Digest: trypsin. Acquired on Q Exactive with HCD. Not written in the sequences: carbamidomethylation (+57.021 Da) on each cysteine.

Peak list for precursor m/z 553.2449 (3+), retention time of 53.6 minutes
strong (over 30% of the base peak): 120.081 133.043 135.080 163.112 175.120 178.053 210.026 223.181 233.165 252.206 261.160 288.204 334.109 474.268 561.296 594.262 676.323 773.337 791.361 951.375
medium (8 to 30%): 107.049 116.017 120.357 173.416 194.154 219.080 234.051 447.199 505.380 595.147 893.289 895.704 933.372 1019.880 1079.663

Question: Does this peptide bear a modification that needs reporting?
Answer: No modification to report.

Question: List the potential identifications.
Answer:
  LFSMDLCDDSGEIR: very strong, 99%

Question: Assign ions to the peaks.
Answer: 120.081 is F immonium, 133.043 is C(cam) immonium, 175.120 is y1, 219.080 is internal SM, 233.165 is a2, 261.160 is b2, 288.204 is y2, 334.109 is internal SMD, 474.268 is y4, 561.296 is y5, 594.262 is b5, 676.323 is y6, 773.337 is y7-H2O, 791.361 is y7, 933.372 is y8-H2O, 951.375 is y8